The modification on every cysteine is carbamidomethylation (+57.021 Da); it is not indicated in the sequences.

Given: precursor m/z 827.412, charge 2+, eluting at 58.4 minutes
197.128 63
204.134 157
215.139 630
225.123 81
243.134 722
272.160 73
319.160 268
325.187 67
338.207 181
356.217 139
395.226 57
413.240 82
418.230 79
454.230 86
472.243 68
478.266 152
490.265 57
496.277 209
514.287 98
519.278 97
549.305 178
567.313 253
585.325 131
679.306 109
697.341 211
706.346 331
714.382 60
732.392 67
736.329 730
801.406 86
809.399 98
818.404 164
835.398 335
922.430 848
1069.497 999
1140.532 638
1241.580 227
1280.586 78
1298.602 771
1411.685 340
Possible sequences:
1) EILGTAFSVGCTVDGK | near certain
Mods: only the fixed ones; Theoretical neutral mass: 1652.8080 Da; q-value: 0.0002; Organism: Schizosaccharomyces pombe
Explained peaks:
1069.497 → y10
922.430 → y9
1298.602 → y13
736.329 → y7
243.134 → b2
1140.532 → y11
215.139 → a2
1411.685 → y14
835.398 → y8
706.346 → y14^2+
319.160 → y3
567.313 → b6-H2O
1241.580 → y12
697.341 → y14-H2O^2+
496.277 → b5-H2O
338.207 → b3-H2O
818.404 → prec-H2O^2+
204.134 → y2
356.217 → b3
585.325 → b6
679.306 → y6
514.287 → b5
519.278 → y5
801.406 → b8-H2O
413.240 → b4
225.123 → b2-H2O
418.230 → y4
1280.586 → y13-H2O
272.160 → int. LGT
732.392 → b7
714.382 → b7-H2O
395.226 → b4-H2O

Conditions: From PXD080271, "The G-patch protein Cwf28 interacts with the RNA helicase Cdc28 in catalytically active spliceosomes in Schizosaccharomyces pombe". Sample from Schizosaccharomyces pombe. Recorded for this sample: strain: h- cwf28-TAP::KanMX4; genotype: Cwf28 C-terminally TAP-tagged; material: tandem affinity purification eluate from cells; treatment: bait: Cwf28-TAP; medium: YE + 5S, 32 °C; extract: tandem affinity purification, tryptic digest. Protein cleavage by trypsin. Spectra were acquired by HCD fragmentation; the instrument was LTQ Orbitrap Elite.